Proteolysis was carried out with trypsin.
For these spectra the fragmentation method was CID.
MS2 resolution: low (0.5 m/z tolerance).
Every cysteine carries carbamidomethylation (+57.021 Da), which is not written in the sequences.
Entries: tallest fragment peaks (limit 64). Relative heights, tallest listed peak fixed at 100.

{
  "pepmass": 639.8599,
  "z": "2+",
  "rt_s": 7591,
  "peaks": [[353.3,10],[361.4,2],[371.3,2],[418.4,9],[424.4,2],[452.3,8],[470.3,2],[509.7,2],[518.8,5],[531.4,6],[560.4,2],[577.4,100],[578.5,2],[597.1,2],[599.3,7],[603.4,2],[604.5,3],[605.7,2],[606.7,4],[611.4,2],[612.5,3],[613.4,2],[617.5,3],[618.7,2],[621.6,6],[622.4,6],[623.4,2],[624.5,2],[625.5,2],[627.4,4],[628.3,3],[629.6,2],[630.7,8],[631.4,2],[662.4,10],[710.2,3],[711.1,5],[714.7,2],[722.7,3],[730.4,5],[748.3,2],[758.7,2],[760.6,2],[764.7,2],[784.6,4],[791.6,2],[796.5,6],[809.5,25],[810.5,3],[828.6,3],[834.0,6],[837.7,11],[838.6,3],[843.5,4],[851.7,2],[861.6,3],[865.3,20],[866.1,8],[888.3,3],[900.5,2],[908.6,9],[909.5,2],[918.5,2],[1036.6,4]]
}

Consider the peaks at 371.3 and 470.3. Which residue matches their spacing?
The residue mass of valine (V) is 99.1, which matches the gap of 99.0.

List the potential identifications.
EIQVFMLGLTK (99%)

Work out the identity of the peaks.
353.3 b3-H2O; 361.4 y3; 371.3 b3; 418.4 y4; 452.3 b4-H2O; 470.3 b4; 531.4 y5; 599.3 b5-H2O; 662.4 y6; 730.4 b6-H2O; 809.5 y7; 810.5 y7+i; 843.5 b7-H2O; 861.6 b7; 900.5 b8-H2O; 908.6 y8; 909.5 y8+i; 918.5 b8; 1036.6 y9